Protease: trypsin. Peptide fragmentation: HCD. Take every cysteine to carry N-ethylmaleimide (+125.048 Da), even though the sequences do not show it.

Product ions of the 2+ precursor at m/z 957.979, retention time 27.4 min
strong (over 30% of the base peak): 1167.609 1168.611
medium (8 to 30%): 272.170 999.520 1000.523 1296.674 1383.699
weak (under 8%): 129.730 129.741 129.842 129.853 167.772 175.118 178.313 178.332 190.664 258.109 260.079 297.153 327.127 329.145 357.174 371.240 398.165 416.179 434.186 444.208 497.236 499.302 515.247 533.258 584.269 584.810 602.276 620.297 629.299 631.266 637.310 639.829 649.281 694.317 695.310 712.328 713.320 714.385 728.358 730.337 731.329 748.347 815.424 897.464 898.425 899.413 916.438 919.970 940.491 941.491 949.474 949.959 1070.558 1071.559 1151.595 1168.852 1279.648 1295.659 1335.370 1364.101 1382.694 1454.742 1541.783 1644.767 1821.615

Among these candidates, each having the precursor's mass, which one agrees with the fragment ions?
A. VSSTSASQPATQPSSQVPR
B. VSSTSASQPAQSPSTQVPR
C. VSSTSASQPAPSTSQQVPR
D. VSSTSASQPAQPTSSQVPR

(C)

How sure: 99%
Interpreted peaks:
- y1, 175.118
- y2, 272.170
- y3, 371.240
- y4, 499.302
- y6, 714.385
- y7, 815.424
- y9, 999.520
- y10, 1070.558
- y11, 1167.609
- y12, 1295.659
- y13, 1382.694
- b6, 533.258
- b7, 620.297
- b8, 748.347
- b10, 916.438
- y12-17^2+, 639.829
- b4-18, 357.174
- b5-18, 444.208
- b6-18, 515.247
- b7-18, 602.276
- b8-18, 730.337
- b8-17, 731.329
- b10-18, 898.425
- b10-17, 899.413
- parent-17^2+, 949.474
- int(QPA), 297.153
- y9 M+1, 1000.523